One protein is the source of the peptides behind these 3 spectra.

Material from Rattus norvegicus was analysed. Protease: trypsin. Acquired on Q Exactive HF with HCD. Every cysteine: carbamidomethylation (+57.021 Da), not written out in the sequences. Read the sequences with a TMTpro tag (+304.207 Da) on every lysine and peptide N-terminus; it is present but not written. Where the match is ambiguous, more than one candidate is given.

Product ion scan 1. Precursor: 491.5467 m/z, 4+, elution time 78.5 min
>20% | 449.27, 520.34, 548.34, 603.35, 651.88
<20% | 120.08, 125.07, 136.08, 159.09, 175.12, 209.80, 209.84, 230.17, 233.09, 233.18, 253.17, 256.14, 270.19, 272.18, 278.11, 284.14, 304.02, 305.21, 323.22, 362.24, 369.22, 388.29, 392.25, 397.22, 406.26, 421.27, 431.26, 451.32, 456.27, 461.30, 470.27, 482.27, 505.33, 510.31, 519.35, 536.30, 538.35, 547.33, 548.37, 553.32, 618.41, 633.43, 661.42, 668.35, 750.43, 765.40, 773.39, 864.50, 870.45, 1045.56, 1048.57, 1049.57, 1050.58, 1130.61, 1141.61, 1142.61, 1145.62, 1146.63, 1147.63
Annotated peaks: 159.09 [imm. W], 256.14 [internal-PW-CO], 270.19 [internal-LR], 284.14 [internal-PW], 305.21 [intact tag], 392.25 [b(1)], 397.22 [internal-LPW], 421.27 [a(2)], 431.26 [b(2)-H2O], 449.27 [b(2)], 451.32 [y(1)], 456.27 [internal-WLR], 482.27 [internal-LRPD], 510.31 [y(6)++], 520.34 [a(3)], 538.35 [y(2)], 548.34 [b(3)], 553.32 [internal-PWLR], 603.35 [y(7)++], 633.43 [a(4)], 651.88 [y(8)++], 661.42 [b(4)], 750.43 [y(4)], 765.40 [internal-PWLRPD]
Top candidate: SGVLPWLRPDSK (confidence 99%)

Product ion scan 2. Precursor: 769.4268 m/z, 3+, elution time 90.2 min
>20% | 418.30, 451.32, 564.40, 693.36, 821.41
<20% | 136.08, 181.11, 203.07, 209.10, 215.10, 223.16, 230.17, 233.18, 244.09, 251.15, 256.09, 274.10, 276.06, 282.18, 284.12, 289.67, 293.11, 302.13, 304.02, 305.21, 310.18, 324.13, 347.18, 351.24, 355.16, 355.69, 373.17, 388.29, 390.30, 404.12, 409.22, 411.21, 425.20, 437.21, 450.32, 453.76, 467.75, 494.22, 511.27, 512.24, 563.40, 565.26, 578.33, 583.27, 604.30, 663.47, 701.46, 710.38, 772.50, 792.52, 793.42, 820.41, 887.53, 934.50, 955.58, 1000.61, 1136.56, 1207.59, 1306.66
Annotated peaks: 181.11 [internal-AH-CO], 203.07 [internal-SD], 209.10 [internal-AH], 223.16 [internal-HL-CO], 244.09 [internal-DQ], 251.15 [internal-HL], 256.09 [internal-SDA-H2O], 274.10 [internal-SDA], 276.06 [internal-CD], 305.21 [intact tag], 324.13 [internal-DAH], 351.24 [y(3)++], 373.17 [internal-SDAV], 390.30 [a(1)], 404.12 [internal-CDQ], 418.30 [b(1)], 437.21 [internal-LDAH], 451.32 [y(1)], 564.40 [y(2)], 578.33 [b(2)], 693.36 [b(3)], 701.46 [y(3)], 772.50 [y(4)], 793.42 [a(4)], 821.41 [b(4)], 887.53 [y(5)], 934.50 [b(5)], 1000.61 [y(6)], 1136.56 [b(7)], 1207.59 [b(8)], 1306.66 [b(9)]
Top candidate: ICDQISDAVLDAHLK (confidence 99%)

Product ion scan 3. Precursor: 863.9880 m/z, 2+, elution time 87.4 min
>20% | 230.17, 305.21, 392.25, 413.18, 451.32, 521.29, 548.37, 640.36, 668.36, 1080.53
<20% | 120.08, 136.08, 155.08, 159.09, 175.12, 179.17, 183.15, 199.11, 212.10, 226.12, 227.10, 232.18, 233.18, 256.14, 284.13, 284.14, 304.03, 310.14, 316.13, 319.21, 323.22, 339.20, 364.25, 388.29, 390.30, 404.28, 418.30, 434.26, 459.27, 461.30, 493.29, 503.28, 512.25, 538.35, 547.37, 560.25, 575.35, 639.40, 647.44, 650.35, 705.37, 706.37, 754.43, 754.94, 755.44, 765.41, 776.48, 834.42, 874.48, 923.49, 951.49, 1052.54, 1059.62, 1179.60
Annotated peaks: 120.08 [imm. F], 159.09 [imm. W], 256.14 [internal-PW-CO], 284.14 [internal-PW], 305.21 [intact tag], 316.13 [internal-WE], 364.25 [a(1)], 392.25 [b(1)], 413.18 [internal-PWE], 451.32 [y(1)], 493.29 [a(2)], 503.28 [b(2)-H2O], 512.25 [internal-PWEV], 521.29 [b(2)], 548.37 [y(2)], 560.25 [internal-EFPW], 640.36 [a(3)], 647.44 [y(3)], 650.35 [b(3)-H2O], 668.36 [b(3)], 765.41 [b(4)], 776.48 [y(4)], 923.49 [a(5)], 951.49 [b(5)], 1052.54 [a(6)], 1059.62 [y(6)], 1080.53 [b(6)], 1179.60 [b(7)]
Top candidate: SEFPWEVPK (confidence 99%)

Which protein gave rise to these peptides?
S-adenosylmethionine synthase isoform type-1 (Mat1a, P13444).

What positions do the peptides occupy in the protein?
ICDQISDAVLDAHLK (34-48), SGVLPWLRPDSK (171-182), SEFPWEVPK (385-393).

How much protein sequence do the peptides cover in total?
Together they cover 36 out of 397 residues (9%).